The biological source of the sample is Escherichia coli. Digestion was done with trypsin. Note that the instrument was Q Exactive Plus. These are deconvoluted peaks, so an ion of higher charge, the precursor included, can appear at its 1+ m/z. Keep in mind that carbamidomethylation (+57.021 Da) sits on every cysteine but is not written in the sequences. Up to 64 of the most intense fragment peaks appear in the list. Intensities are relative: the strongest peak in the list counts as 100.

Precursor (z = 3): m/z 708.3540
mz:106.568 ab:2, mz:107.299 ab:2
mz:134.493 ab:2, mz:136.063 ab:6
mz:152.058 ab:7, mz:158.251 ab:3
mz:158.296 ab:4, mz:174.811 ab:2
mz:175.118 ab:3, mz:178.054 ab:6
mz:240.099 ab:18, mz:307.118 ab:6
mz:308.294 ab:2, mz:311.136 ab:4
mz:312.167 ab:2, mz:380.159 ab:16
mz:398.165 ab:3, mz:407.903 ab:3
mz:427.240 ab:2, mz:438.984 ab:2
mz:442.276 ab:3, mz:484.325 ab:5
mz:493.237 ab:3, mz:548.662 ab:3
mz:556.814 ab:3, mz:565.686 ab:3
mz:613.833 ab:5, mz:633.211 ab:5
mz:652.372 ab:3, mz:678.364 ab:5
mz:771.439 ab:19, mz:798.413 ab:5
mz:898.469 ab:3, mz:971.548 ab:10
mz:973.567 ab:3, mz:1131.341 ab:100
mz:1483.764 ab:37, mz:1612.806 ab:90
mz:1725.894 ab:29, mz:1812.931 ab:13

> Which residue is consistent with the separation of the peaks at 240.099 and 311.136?
Taking the difference yields 71.037, in agreement with alanine (A), residue mass 71.037.

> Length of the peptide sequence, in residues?
It has 19 residues.

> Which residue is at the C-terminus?
Arginine (R)

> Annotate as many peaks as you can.
y1 at 175.118, b2 at 240.099, b3 at 311.136, b4-H2O at 380.159, b4 at 398.165, y8(2+) at 442.276, b5-H2O at 493.237, y10(2+) at 556.814, y11(2+) at 613.833, y13 at 1483.764, y14 at 1612.806, y15 at 1725.894, y16 at 1812.931

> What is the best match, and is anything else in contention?
[Gln->pyro-Glu]-QQASLEEQNNDALSPAIRR
Probability: 99%
Next best: none

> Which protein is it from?
Dihydrolipoyllysine-residue succinyltransferase component of 2-oxoglutarate dehydrogenase complex (sucB, P0AFG7), residues 102 to 120.